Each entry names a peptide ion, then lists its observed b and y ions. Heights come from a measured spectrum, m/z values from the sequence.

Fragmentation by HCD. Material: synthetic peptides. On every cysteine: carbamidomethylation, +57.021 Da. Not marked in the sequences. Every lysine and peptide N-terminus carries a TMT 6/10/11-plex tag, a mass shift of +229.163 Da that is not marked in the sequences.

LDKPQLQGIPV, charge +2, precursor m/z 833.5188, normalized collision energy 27
215.139	10	y2
458.281	3	b2
577.371	1	b6^2
641.400	5	b7^2
669.911	15	b8^2
726.453	100	b9^2
774.979	1	b10^2
815.539	1	b3
1208.756	1	y9
1451.899	3	b9

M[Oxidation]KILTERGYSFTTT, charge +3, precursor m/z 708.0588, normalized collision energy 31
120.066	56	y1
221.113	86	y2
322.161	7	y3
367.735	13	b2^2
377.206	7	b1
424.277	20	b3^2
480.819	18	b4^2
531.343	4	b5^2
595.865	11	b6^2
673.915	8	b7^2
783.958	7	b9^2
827.474	13	b10^2
873.485	24	y13^2
901.008	24	b11^2
932.447	7	y8
951.532	100	b12^2
1002.055	14	b13^2
1061.490	4	y9
1162.537	10	y10
1275.622	10	y11
1388.706	4	y12

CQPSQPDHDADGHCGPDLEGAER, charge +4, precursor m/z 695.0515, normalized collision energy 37
175.119	27	y1
304.162	3	y2
337.677	6	y6^2
375.199	3	y3
390.201	25	b1
432.220	46	y4
443.717	25	y8^2
518.259	100	b2
552.243	8	y10^2
558.909	6	b13^3
561.263	31	y5
579.241	13	y16^3
590.274	8	b8^2
612.253	4	b14^3
620.772	4	y11^2
647.788	18	b9^2
649.283	10	y12^2
649.934	14	y18^3
674.347	64	y6
683.306	9	b10^2
701.953	17	b17^3
702.344	35	b4
740.820	27	b11^2
742.315	7	y14^2
769.331	48	b12^2
789.374	17	y7
799.829	15	y15^2
830.403	50	b5
837.860	17	b13^2
868.358	25	y16^2
886.427	44	y8
925.872	6	y17^2
943.448	63	y9
974.398	22	y18^2
1042.483	13	b7
1103.479	30	y10
1297.559	7	y12

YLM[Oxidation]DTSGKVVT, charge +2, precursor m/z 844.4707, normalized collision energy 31
219.134	1	y2
393.234	53	b1
506.318	40	b2
653.353	11	b3
685.873	39	b8^2
732.482	18	y5
735.407	66	b9^2
768.380	33	b4
784.942	100	b10^2
819.514	28	y6
869.428	6	b5
920.561	69	y7
956.460	4	b6
1035.588	23	y8
1182.624	11	y9
1295.708	12	y10
1469.807	24	b9

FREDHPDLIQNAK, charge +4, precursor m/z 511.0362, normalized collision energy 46
267.173	2	b2^2
305.494	2	b5^3
331.695	2	b3^2
376.187	19	b7^3
376.276	36	y1
389.208	93	b4^2
447.313	22	y2
457.738	34	b5^2
506.264	6	b6^2
533.340	2	b2
561.356	20	y3
563.778	100	b7^2
620.320	7	b8^2
662.382	2	b3
689.414	5	y4
777.409	28	b4
914.468	7	b5
1126.548	1	b7

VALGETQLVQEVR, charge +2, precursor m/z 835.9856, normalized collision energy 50
175.119	70	y1
274.187	40	y2
329.239	100	b1
400.276	77	b2
403.230	4	y3
513.360	36	b3
531.289	3	y4
570.381	36	b4
630.357	3	y5
699.424	40	b5
743.441	2	y6
800.472	10	b6
928.530	8	b7
972.547	1	y8

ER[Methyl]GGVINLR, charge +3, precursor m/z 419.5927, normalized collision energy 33
175.119	43	y1
258.169	3	y4^2
265.168	8	b2^2
288.203	6	y2
293.679	4	b3^2
322.190	3	b4^2
359.213	6	b1
371.724	18	b5^2
402.246	28	y3
428.266	31	b6^2
449.783	12	y8^2
485.288	100	b7^2
515.330	32	y4
541.830	19	b8^2
614.398	6	y5
671.420	6	y6
728.441	11	y7
742.441	3	b5
855.525	2	b6
969.568	8	b7

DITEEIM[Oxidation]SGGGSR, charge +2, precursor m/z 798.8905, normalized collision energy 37
175.119	32	y1
262.151	5	y2
319.172	5	y3
345.197	100	b1
376.194	5	y4
433.215	24	y5
455.208	2	y9^2
458.281	36	b2
520.247	21	y6
559.329	25	b3
667.283	2	y7
688.371	45	b4
780.367	4	y8
817.414	99	b5
909.409	3	y9
930.498	40	b6
1038.452	3	y10
1077.534	3	b7
1139.500	5	y11
1221.587	1	b9
1252.584	4	y12
1422.662	1	b12

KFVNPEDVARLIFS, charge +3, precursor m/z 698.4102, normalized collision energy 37
106.050	1	y1
253.118	11	y2
294.218	24	b1^2
367.752	59	b2^2
417.286	52	b3^2
474.308	100	b4^2
522.834	5	b5^2
587.428	7	b1
635.388	4	y5
644.869	68	b7^2
694.403	15	b8^2
706.425	7	y6
729.922	13	b9^2
734.497	9	b2
805.493	35	y7
807.972	4	b10^2
833.565	7	b3
864.514	2	b11^2
920.520	21	y8
947.608	19	b4
1049.563	9	y9
1146.615	45	y10
1260.658	19	y11
1359.727	5	y12
1506.795	4	y13